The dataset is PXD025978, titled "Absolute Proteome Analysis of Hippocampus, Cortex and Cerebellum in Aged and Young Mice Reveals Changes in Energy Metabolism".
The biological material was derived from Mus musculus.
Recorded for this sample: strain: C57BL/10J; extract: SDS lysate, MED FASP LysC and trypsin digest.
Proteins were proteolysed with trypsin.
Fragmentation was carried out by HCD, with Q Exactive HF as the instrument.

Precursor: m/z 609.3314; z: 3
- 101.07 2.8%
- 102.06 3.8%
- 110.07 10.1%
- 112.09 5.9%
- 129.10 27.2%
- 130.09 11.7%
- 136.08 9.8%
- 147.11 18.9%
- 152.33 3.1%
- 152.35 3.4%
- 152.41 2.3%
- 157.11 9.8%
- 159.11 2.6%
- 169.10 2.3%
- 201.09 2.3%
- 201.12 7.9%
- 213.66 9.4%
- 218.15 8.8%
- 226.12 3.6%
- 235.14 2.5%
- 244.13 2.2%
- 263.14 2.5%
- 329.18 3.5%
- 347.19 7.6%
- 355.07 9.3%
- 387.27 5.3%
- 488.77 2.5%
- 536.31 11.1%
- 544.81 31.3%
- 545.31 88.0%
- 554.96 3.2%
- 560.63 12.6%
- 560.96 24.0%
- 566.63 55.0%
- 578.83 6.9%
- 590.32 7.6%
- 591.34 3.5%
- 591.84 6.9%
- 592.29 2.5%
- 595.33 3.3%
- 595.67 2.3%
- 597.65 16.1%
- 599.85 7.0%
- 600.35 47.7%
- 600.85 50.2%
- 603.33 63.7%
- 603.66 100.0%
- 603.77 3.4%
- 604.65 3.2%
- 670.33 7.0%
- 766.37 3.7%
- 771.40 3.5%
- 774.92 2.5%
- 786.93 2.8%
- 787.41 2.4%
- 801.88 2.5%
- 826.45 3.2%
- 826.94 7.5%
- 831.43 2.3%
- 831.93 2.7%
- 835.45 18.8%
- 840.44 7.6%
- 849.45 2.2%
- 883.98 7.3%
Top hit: RPPGFDRVRNAEIGNK - strong, 90%
Formula: C78H128N28O23
Calculated mass: 1824.9707 Da
Bonds covered: 5 of 15
Protein's organism: Mus musculus
Observed mass: 1824.972 Da
Matched peaks: E immonium = 102.06; R-NH3 immonium = 112.09; y(1)-H2O = 129.10; y(1)-NH3 = 130.09; y(1) = 147.11; y(2)-NH3 = 244.13; y(10)^2 = 578.83; precursor-H2O^3 = 603.33; precursor-NH3^3 = 603.66; b(6) = 670.33; b(14)-NH3^2 = 774.92; y(14)^2 = 786.93; b(7) = 826.45; y(15)-NH3^2 = 826.94; b(15)-H2O^2 = 831.43; b(15)-NH3^2 = 831.93; y(15)^2 = 835.45; b(15)^2 = 840.44